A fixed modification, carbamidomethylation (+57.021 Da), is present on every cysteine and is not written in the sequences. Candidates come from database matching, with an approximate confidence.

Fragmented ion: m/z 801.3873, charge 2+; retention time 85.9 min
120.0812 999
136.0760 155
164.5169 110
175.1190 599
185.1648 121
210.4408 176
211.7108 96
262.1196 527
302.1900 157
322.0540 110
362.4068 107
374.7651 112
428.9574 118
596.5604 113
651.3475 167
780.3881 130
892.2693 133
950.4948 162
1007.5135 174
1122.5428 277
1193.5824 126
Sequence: FNFADGAVELYAER - 99%
Modified residues: none | Chemical formula: C73H104N18O23 | Theoretical neutral mass: 1600.7522 Da | Error: +4.9 ppm | Share of listed intensity explained: 71% | Bond coverage: 8 of 13 | Species: Phaeodactylum tricornutum | Measured neutral mass: 1600.760 Da
Interpreted peaks: 120.0812 is imm F; 136.0760 is imm Y; 175.1190 is y1; 262.1196 is b2; 651.3475 is y5; 780.3881 is y6; 950.4948 is y8; 1007.5135 is y9; 1122.5428 is y10; 1193.5824 is y11

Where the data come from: The biological material was derived from Phaeodactylum tricornutum. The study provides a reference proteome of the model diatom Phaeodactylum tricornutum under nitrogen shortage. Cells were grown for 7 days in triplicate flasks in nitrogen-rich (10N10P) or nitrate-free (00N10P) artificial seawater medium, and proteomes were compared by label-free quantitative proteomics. The sample: strain: Pt1 CCMP2561; material: cells; time: 7 days. Enzyme: trypsin. Instrument: Q Exactive HF (fragmentation by HCD).